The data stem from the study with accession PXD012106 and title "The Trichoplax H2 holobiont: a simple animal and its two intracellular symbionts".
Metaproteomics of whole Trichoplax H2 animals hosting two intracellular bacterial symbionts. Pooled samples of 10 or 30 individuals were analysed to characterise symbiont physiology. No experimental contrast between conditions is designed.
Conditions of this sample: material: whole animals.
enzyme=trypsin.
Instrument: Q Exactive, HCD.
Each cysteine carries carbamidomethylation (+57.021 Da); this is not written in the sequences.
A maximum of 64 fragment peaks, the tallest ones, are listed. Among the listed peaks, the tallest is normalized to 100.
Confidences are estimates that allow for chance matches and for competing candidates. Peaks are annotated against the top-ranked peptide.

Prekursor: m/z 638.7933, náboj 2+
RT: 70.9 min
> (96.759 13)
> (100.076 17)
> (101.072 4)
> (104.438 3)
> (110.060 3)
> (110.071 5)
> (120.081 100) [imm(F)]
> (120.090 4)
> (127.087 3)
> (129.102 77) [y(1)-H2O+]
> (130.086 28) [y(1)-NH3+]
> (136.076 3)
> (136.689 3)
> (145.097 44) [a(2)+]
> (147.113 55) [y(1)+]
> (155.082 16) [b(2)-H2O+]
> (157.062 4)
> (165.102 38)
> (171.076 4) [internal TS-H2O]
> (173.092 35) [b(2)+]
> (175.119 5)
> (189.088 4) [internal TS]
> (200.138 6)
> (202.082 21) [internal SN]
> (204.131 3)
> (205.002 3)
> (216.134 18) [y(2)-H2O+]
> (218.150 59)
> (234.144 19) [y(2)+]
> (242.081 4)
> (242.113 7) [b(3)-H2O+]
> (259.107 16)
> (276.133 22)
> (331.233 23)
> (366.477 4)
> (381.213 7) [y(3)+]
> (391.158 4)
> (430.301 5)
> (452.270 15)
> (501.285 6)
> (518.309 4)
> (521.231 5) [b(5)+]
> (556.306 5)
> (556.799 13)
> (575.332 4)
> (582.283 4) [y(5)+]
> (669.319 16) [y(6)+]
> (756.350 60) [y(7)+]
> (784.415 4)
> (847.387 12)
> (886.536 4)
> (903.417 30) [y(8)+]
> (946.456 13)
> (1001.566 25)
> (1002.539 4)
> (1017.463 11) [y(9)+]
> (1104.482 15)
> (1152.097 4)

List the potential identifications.
ATSNFSSNSFSK 0.99
Another precursor seems to contribute: FQDDKNVVIAK/2 at m/z 638.85, with 218.150 y(2)+ | 276.133 b(2)+ | 331.233 y(3)+ | 391.158 b(3)+ | 430.301 y(4)+ | 847.387 b(7)+ | 886.536 y(8)+ | 946.456 b(8)+ | 1001.566 y(9)+